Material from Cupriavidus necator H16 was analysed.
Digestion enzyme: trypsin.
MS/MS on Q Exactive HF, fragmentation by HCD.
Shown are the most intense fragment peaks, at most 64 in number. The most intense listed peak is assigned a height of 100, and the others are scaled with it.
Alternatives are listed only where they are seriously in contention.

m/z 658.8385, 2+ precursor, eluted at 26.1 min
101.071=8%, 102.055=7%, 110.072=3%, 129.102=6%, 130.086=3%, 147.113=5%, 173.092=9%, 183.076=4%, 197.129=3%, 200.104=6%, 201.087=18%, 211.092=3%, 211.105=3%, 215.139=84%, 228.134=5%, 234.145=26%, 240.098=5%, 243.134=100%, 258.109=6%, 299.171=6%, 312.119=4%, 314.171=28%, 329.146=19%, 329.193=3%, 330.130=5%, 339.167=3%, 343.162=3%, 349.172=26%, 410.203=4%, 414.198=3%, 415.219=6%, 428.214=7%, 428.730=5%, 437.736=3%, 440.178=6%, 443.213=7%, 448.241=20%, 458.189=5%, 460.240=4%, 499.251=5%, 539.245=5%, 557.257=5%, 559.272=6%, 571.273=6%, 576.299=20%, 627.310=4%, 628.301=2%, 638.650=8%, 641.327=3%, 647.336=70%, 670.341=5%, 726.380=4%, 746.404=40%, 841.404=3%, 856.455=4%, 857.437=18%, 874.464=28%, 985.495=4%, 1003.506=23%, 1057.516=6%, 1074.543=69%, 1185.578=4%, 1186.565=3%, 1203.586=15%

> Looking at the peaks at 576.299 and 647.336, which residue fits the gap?
The two peaks differ by 71.037; this matches alanine (A), residue mass 71.037.

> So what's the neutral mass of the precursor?
Computed: 1315.662 Da. Method: (m/z − 1.00728) × 2.

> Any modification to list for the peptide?
The answer is no.

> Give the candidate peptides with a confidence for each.
IEAEQVAQVDSK
Reliability: 0.99
Could also be: nothing close

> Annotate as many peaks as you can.
243.134	b2+
215.139	a2+
647.336	y6+
1074.543	y10+
746.404	y7+
874.464	y8+
314.171	b3+
349.172	y3+
234.145	y2+
1003.506	y9+
576.299	y5+
448.241	y4+
329.146	internal AEQ
857.437	y8-NH3+
201.087	internal EA
1203.586	y11+
173.092	internal EA-CO
101.071	immonium Q
102.055	immonium E
443.213	b4+
428.214	internal AEQV
258.109	internal EQ
571.273	b5+
299.171	internal QVA
200.104	internal AQ
1057.516	y10-NH3+
129.102	y1-H2O+
415.219	a4+
559.272	y5-NH3+
330.130	internal EAE
458.189	internal EAEQ
147.113	y1+
428.730	y8-H2O++
670.341	b6+
240.098	internal EQ-H2O
228.134	internal QV
856.455	y8-H2O+
312.119	internal EAE-H2O
985.495	y9-H2O+
1185.578	y11-H2O+
183.076	internal EA-H2O
1186.565	y11-NH3+
414.198	internal AQVD
130.086	y1-NH3+
437.736	y8++
343.162	internal QVD

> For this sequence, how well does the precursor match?
m/z calculated: 658.8383. Resulting error: +0.4 ppm.

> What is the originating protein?
Glutaminase-asparaginase (Amidohydrolase) (H16_A2280, Q0K9E4), residues 84 to 95; it is shared, with other genes numbering 1.

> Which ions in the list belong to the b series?
b2, b3, b4, b5 and b6.